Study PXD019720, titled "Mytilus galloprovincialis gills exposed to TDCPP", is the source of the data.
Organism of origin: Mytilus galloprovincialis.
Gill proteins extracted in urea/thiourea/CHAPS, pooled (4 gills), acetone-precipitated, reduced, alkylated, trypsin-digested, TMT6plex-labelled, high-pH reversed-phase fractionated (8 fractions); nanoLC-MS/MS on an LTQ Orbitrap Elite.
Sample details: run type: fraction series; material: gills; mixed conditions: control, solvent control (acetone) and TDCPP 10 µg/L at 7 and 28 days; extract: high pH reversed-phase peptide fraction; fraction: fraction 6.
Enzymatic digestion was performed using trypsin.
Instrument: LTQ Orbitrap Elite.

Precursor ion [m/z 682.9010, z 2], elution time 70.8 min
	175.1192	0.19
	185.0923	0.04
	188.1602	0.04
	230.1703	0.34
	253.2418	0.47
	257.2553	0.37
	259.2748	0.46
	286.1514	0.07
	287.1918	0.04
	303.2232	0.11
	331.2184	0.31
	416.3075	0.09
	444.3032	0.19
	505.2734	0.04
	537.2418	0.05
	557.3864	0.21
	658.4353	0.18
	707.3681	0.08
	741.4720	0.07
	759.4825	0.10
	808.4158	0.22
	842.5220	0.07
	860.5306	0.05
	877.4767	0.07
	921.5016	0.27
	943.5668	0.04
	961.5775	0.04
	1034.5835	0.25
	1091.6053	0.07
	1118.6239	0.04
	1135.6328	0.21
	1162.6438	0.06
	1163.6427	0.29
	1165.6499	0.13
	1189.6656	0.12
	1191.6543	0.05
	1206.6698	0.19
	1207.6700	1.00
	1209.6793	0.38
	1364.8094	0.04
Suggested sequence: [TMT6plex]-TIITTTTTQR, probability 99%
Elemental formula: C55[13C]4H106N15[15N]O20 | Matched intensity: 41% | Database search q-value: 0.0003 | Taxon: Mytilus galloprovincialis | Neutral mass: 1363.787 Da | Order not fixed by the main ion series: T8-Q9
Fragment assignments: 175.1192 [y1] | 505.2734 [y4] | 707.3681 [y6] | 808.4158 [y7] | 921.5016 [y8] | 1034.5835 [y9] | 331.2184 [b1] | 444.3032 [b2] | 557.3864 [b3] | 658.4353 [b4] | 759.4825 [b5] | 860.5306 [b6] | 961.5775 [b7] | 286.1514 [y2-NH3] | 741.4720 [b5-H2O] | 842.5220 [b6-H2O] | 943.5668 [b7-H2O] | 303.2232 [a1] | 416.3075 [a2] | 230.1703 [cleaved tag]